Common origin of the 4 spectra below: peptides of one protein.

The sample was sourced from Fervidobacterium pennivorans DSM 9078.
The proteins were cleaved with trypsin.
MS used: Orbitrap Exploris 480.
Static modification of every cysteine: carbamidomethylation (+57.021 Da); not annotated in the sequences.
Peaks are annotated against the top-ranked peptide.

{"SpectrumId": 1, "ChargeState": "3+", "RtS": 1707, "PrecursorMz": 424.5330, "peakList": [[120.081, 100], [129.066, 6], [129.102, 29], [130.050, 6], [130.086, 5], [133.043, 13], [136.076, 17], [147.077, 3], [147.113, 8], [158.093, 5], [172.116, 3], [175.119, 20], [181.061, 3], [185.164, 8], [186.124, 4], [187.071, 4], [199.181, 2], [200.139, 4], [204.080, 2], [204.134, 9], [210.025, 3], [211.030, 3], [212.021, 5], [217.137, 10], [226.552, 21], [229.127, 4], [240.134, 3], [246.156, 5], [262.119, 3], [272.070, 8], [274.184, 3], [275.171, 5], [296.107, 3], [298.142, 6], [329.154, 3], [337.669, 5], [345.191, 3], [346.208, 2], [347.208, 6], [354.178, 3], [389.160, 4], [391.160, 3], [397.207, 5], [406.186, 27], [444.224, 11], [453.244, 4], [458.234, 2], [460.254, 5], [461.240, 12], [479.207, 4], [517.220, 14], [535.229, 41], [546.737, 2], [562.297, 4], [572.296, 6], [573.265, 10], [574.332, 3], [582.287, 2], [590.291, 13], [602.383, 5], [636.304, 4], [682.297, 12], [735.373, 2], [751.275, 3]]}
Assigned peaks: 175.119 = y1 | 246.156 = y2 | 406.186 = y3 | 535.229 = y4 | 682.297 = y5 | 200.139 = b2 | 347.208 = b3 | 590.291 = b5 | 158.093 = y1-NH3 | 229.127 = y2-NH3 | 389.160 = y3-NH3 | 517.220 = y4-H2O | 444.224 = b4-NH3 | 573.265 = b5-NH3 | 562.297 = a5 | 262.119 = FN internal | 391.160 = FNE internal | 120.081 = Imm-F | 133.043 = Imm-C(cam)
Ranking:
1. KAFNEFECAR (confident)

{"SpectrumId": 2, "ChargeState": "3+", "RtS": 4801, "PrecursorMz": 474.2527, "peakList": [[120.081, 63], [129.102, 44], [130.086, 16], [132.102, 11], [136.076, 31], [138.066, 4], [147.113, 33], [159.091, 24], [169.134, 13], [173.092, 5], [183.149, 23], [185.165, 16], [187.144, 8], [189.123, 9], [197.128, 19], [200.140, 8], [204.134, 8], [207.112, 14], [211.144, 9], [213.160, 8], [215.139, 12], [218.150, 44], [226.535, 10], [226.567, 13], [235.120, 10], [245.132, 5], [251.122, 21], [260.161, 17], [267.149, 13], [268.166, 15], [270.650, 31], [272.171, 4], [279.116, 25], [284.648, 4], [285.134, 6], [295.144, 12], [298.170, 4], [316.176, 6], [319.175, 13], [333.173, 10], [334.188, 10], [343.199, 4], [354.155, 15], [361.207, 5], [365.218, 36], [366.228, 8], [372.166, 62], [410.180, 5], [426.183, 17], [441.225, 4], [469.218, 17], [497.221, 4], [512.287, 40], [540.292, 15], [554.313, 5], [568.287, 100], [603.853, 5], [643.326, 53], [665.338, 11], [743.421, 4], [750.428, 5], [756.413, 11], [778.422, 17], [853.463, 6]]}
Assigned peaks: 147.113 = y1 | 218.150 = y2 | 365.218 = y3 | 512.287 = y4 | 643.326 = y5 | 756.413 = y6 | 853.463 = y7 | 372.166 = b3 | 469.218 = b4 | 568.287 = b5 | 284.648 = b5²⁺ | 665.338 = b6 | 333.173 = b6²⁺ | 778.422 = b7 | 129.102 = y1-H2O | 130.086 = y1-NH3 | 200.140 = y2-H2O | 354.155 = b3-H2O | 207.112 = a2 | 441.225 = a4 | 540.292 = a5 | 750.428 = a7 | 169.134 = PV-CO internal | 183.149 = PI-CO internal | 197.128 = PV internal | 211.144 = PI internal | 235.120 = HP internal | 245.132 = IM internal | 251.122 = MF-CO internal | 267.149 = FF-CO internal | 279.116 = MF internal | 285.134 = FH internal | 295.144 = FF internal | 334.188 = HPV internal | 426.183 = MFF internal | 497.221 = MFFA internal | 120.081 = Imm-F
Ranking:
1. SFHPVPIMFFAK (confident)

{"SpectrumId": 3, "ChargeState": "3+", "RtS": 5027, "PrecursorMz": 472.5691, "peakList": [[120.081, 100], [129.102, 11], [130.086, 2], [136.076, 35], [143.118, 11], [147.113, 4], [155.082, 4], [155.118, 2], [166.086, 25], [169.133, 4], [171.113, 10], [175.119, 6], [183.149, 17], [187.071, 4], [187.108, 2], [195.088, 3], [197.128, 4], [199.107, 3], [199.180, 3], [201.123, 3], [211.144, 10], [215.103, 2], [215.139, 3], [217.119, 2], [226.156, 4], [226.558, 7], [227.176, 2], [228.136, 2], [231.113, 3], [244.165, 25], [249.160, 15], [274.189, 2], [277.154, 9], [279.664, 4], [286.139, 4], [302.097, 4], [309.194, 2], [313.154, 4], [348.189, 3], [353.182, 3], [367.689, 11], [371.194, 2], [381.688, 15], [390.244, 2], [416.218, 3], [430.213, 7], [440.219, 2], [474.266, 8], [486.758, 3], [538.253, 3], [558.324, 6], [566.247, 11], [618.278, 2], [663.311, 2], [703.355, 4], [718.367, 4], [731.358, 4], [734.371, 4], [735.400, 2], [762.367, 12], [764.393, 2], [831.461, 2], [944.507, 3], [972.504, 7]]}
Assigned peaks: 166.086 = y1 | 313.154 = y2 | 195.088 = b2 | 566.247 = b5 | 762.367 = b7 | 381.688 = b7²⁺ | 430.213 = b8²⁺ | 972.504 = b9 | 486.758 = b9²⁺ | 538.253 = a5 | 734.371 = a7 | 944.507 = a9 | 120.081 = Imm-F
Ranking:
1. GHSFHPVPIMFF (confident)

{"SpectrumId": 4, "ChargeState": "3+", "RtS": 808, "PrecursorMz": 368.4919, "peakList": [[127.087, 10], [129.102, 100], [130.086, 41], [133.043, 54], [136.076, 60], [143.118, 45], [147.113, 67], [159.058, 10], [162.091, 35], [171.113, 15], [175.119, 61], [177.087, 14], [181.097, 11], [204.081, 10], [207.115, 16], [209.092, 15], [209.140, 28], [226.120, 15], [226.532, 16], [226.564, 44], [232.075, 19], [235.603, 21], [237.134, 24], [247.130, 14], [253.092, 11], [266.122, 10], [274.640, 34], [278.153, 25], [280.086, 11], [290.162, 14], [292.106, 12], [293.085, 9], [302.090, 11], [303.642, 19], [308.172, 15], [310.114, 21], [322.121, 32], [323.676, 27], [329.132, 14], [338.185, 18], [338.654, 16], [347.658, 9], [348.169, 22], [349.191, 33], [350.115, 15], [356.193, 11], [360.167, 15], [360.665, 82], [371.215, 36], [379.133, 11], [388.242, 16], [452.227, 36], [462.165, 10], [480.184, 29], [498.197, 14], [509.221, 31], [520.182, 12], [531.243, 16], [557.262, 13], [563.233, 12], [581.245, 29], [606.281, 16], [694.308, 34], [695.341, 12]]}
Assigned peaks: 147.113 = y1 | 278.153 = y2 | 349.191 = y3 | 509.221 = y4 | 606.281 = y5 | 303.642 = y5²⁺ | 310.114 = b3 | 498.197 = b5 | 129.102 = y1-H2O | 130.086 = y1-NH3 | 292.106 = b3-H2O | 379.133 = b4-H2O | 480.184 = b5-H2O | 133.043 = Imm-C(cam)
Ranking:
1. GDHSTPCAMK (confident)

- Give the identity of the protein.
  Probable 2,3-bisphosphoglycerate-independent phosphoglycerate mutase (apgM, H9UC07).

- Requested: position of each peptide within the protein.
  GDHSTPCAMK (336-345), GHSFHPVPIMFF (346-357), SFHPVPIMFFAK (348-359), KAFNEFECAR (367-376).

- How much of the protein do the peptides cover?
  They cover 34 of 403 residues (8%).